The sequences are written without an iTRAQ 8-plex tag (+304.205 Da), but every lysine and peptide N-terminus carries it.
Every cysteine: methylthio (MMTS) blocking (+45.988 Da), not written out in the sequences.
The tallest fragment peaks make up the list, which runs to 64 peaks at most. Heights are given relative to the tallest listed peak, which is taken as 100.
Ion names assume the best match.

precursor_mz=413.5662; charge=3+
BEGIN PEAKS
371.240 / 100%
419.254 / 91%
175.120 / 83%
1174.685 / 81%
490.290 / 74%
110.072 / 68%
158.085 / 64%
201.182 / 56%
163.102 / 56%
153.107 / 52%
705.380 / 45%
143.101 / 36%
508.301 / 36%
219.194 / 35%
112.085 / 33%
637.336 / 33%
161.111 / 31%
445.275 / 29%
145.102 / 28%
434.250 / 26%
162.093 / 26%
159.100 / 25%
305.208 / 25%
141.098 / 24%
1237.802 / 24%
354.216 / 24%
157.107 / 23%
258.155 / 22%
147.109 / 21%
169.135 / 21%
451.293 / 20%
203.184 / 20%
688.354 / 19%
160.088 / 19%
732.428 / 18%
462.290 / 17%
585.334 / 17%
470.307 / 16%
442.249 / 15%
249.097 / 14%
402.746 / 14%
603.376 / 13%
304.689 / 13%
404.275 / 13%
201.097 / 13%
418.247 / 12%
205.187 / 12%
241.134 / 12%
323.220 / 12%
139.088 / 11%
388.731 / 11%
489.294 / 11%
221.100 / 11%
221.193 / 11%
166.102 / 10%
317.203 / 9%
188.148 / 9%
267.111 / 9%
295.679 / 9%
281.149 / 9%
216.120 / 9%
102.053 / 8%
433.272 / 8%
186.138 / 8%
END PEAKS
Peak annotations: y1 +R 175.12; b1 +E 434.25; b2^2 +R 295.68; b3 +D 705.38; y1-18 157.11; y2-64 258.16; y3-64 371.24; y4-64 470.31; y5-64 585.33; b3-17 688.35; Imm-E 102.05
Candidates:
#1 ERDVIM(+15.99)R	90%
PTMs: oxidation on M6
Precursor mass error: +1.0 ppm
Backbone bonds with an ion: 4 of 6
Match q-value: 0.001
Residues whose order the peaks leave open: V4-M6

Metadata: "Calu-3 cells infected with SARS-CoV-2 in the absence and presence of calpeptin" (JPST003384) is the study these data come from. The sample was prepared from Homo sapiens. The sample: strain: Calu-3; material: cells. Digestion protease: trypsin. Which instrument? TripleTOF 5600.